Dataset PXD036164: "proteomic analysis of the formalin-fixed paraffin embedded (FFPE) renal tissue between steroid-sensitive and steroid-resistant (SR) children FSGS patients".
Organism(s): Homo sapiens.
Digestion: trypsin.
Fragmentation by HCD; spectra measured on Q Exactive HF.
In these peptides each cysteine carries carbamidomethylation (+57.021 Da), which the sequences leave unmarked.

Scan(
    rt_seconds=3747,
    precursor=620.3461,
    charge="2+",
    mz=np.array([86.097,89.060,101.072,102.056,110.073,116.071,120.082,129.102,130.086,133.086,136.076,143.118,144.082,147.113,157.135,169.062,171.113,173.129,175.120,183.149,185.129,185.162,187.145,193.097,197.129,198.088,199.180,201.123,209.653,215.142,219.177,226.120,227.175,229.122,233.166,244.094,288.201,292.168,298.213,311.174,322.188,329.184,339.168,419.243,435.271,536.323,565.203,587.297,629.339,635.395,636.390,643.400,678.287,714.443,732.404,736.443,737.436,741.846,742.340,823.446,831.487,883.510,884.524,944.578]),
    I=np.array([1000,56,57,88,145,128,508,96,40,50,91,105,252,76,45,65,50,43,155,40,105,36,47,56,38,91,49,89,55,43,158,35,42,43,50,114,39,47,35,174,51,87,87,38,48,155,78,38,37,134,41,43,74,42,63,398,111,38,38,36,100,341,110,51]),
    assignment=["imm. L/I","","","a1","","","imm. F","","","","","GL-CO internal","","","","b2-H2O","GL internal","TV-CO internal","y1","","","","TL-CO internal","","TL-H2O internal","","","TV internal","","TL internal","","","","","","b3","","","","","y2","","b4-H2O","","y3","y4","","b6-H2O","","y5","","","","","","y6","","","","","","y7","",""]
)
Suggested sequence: EGGLFTVTLFR
Conf.: 0.99
Formula: C58H90N14O16
Calculated mass: 1238.6659 Da
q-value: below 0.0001
From protein: V-type proton ATPase subunit C 2 (ATP6V1C2, Q8NEY4)
Location: 220-230
Species: Homo sapiens
Order not fixed by the main ion series: E1-G3